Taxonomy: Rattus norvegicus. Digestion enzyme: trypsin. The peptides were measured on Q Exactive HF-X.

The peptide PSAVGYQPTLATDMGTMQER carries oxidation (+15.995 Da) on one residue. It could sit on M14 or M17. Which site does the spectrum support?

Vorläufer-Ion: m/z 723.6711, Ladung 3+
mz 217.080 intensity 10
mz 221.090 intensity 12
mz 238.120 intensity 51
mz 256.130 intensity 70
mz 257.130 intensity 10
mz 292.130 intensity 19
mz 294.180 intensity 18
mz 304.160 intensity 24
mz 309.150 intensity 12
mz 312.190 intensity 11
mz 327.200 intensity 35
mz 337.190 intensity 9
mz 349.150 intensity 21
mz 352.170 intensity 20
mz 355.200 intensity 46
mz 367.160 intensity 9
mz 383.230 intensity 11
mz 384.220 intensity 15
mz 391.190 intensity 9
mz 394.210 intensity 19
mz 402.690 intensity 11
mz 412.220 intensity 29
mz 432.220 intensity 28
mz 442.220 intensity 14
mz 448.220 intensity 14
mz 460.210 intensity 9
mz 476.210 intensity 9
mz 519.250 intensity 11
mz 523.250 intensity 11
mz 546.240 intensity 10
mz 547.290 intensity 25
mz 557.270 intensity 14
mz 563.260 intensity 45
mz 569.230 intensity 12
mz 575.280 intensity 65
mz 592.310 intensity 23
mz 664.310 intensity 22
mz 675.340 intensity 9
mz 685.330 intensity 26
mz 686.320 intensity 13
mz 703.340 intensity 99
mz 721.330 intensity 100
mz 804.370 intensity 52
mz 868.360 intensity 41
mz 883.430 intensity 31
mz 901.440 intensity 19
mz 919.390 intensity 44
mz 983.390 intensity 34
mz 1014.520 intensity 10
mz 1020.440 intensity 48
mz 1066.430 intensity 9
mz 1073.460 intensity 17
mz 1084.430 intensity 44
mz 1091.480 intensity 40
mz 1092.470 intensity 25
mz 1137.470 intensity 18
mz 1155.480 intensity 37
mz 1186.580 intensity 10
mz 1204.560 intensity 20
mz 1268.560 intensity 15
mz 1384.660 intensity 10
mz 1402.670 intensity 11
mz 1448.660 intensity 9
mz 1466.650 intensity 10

M14 is the modified position, so the peptide reads PSAVGYQPTLATDM[+15.9949]GTMQER. A modification at M14 accounts for y4 at 563.260, y5 at 664.310 and y6 at 721.330, whereas one at M17 does not.

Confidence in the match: firm, 99%
Ion assignments: {"TD internal": 217.08, "GY internal": 221.09, "b3-H2O": 238.12, "b3": 256.13, "YQ internal": 292.13, "PTL-H2O internal": 294.18, "y2": 304.16, "PTL internal": 312.19, "a4": 327.20, "b4-H2O": 337.19, "GYQ internal": 349.15, "y6-H2O^2+": 352.17, "b4": 355.20, "PTLA internal": 383.23, "b5-H2O": 394.21, "b5": 412.22, "y3": 432.22, "VGYQ internal": 448.22, "y4-NH3": 546.24, "a6": 547.29, "b6-H2O": 557.27, "y4": 563.26, "y10-H2O^2+": 569.23, "b6": 575.28, "y5": 664.31, "b7-H2O": 685.33, "b7-NH3": 686.32, "b7": 703.34, "y6": 721.33, "y7-CH4SO": 804.37, "y7": 868.36, "b9-H2O": 883.43, "b9": 901.44, "y8-CH4SO": 919.39, "y8": 983.39, "b10": 1014.52, "y9-CH4SO": 1020.44, "y9-H2O": 1066.43, "y9": 1084.43, "y10-CH4SO": 1091.48, "y10-H2O": 1137.47, "y10": 1155.48, "y11-CH4SO": 1204.56, "y11": 1268.56, "y13-CH4SO": 1402.67, "b14": 1448.66, "y13": 1466.65}